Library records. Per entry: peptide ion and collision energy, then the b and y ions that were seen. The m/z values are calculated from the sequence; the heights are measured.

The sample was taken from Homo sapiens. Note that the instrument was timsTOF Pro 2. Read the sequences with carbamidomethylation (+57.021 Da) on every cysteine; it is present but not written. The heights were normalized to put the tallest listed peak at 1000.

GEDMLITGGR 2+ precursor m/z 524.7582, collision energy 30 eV
302.098; 433 (b3)
390.210; 626 (y4)
433.139; 487 (b4)
503.294; 813 (y5)
546.223; 533 (b5)
616.378; 1000 (y6)
659.307; 493 (b6)
747.418; 260 (y7)
862.445; 533 (y8)

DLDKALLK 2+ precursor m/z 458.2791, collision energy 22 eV
260.197; 972 (y2)
344.145; 872 (b3)
373.281; 1000 (y3)
444.318; 682 (y4)
543.277; 542 (b5)
572.413; 676 (y5)
656.361; 682 (b6)
687.440; 760 (y6)
769.445; 492 (b7)
800.524; 799 (y7)

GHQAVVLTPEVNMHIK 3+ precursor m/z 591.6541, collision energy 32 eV
323.146; 706 (b3)
394.183; 958 (b4)
397.256; 731 (y3)
484.255; 496 (y8^2+)
592.320; 1000 (b6)
705.404; 479 (b7)
741.408; 647 (y6)
806.452; 202 (b8)
870.450; 277 (y7)
967.503; 378 (y8)

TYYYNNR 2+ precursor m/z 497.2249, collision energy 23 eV
265.118; 357 (b2)
403.205; 312 (y3)
428.182; 248 (b3)
566.268; 479 (y4)
729.331; 1000 (y5)
892.395; 367 (y6)